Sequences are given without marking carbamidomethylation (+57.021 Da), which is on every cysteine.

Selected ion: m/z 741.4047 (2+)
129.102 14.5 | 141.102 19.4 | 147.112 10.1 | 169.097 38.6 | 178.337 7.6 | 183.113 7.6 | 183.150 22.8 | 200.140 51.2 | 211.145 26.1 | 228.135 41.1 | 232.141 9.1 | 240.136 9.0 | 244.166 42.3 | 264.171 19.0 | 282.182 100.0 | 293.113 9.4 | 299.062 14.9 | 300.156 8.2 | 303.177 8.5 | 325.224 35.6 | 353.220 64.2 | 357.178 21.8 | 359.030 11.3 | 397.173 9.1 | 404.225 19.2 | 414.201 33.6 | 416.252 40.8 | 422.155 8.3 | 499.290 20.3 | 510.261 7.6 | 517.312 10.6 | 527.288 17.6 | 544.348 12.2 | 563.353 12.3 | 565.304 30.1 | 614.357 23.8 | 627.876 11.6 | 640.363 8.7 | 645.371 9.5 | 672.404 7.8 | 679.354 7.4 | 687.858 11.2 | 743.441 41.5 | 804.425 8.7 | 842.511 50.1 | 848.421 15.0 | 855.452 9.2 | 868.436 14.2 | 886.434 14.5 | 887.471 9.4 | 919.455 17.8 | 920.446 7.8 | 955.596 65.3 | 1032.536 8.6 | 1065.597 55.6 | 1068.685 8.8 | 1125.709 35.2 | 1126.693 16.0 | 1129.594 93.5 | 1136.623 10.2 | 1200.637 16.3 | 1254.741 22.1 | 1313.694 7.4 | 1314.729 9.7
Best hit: APLAPLASM(+15.99)PSSVPK
Conf.: very strong
Elemental formula: C66H112N16O20S; Calculated mass: 1480.7960 Da; Mass error: -0.7 ppm; Share of listed intensity explained: 45%; Cleavages seen: 9 of 14; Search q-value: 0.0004; Order not shown by the fragments: A1-P2, S8-M9, P10-V13
Annotated peaks: 129.102 -> y(1)-18, 141.102 -> a(2), 147.112 -> y(1), 169.097 -> b(2), 244.166 -> y(2), 264.171 -> b(3)-18, 282.182 -> b(3), 325.224 -> y(3)-18, 353.220 -> b(4), 499.290 -> y(5)-18, 563.353 -> b(6), 565.304 -> y(11)^2, 614.357 -> y(6), 848.421 -> y(8), 919.455 -> y(9), 1032.536 -> y(10), 1065.597 -> y(11)-64, 1129.594 -> y(11), 1200.637 -> y(12), 1313.694 -> y(13)
Likely interfering peptide: NLEGIIVAQKPATK/2 at m/z 741.44, with 228.135 -> b(2), 357.178 -> b(3), 414.201 -> b(4), 416.252 -> y(4), 544.348 -> y(5), 640.363 -> b(6), 672.404 -> y(6), 743.441 -> y(7), 842.511 -> y(8), 955.596 -> y(9), 1068.685 -> y(10), 1125.709 -> y(11), 1254.741 -> y(12)

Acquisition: Organism: Homo sapiens. Sample details: material: sperm; extract: acid-extracted protamines, gel bands of protamine 1 and 2. Digestion was done with trypsin. Tandem mass spectra were obtained on Orbitrap Fusion Lumos.